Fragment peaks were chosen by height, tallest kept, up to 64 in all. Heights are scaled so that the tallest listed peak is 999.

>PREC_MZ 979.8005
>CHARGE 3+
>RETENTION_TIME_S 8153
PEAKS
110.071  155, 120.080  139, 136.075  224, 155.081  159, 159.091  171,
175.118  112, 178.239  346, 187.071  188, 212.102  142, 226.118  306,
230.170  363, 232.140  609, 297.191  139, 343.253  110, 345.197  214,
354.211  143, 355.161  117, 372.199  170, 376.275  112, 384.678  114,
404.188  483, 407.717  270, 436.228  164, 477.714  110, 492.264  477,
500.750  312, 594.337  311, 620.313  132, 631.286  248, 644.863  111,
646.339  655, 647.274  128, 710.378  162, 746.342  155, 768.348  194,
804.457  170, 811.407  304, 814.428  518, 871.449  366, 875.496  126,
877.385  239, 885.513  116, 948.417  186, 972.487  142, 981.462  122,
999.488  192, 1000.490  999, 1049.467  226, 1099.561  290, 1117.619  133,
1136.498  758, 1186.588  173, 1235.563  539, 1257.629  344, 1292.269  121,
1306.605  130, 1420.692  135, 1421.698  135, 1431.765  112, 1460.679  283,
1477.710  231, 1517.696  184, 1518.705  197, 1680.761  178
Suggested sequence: [TMT6plex]-DFPGPAGEVSAYGPGAVSTAMVQDGDGR, probability 99%
Modified residues: a TMT 6/10/11-plex tag on the N-terminus; Calculated mass: 2936.3813 Da; Precursor error: -0.6 ppm; Cleavages seen: 22 of 27; Protein's organism: Felis catus; Observed mass: 2936.380 Da; Residues the ladder does not order: P3-G4, P5-A6, P14-G15, Q23-D24, G25-D26
Ions assigned: 1000.490 b8+ | 1136.498 y11+ | 646.339 b4+ | 232.140 y2+ | 1235.563 y12+ | 814.428 b6+ | 404.188 y4+ | 492.264 b2+ | 871.449 b7+ | 230.170 cleaved tag | 1257.629 b11+ | 226.118 GPA internal | 1099.561 b9+ | 1460.679 y15+ | 877.385 y8+ | 1477.710 b13+ | 1049.467 y10+ | 136.075 imm. Y | 345.197 b1+ | 1518.705 y16+ isotope | 187.071 GE internal | 948.417 y9+ | 1517.696 y16+ | 1680.761 y17+ | 1186.588 b10+ | 155.081 PG internal | 746.342 y7+ | 212.102 GPG internal | 120.080 imm. F | 1420.692 b12+ | 1421.698 b12+ isotope | 1306.605 y13+ | 647.274 y6+ | 355.161 PAGE internal | 175.118 y1+

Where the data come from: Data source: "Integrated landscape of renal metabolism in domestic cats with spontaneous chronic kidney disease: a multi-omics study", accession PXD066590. The sample derives from Felis catus. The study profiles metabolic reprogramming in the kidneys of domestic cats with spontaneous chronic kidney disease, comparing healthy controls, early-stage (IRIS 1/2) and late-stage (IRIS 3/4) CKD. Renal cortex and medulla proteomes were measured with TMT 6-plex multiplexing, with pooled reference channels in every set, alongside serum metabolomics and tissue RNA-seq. Digestion was done with trypsin. Measurements were performed with Orbitrap Fusion Lumos as the instrument.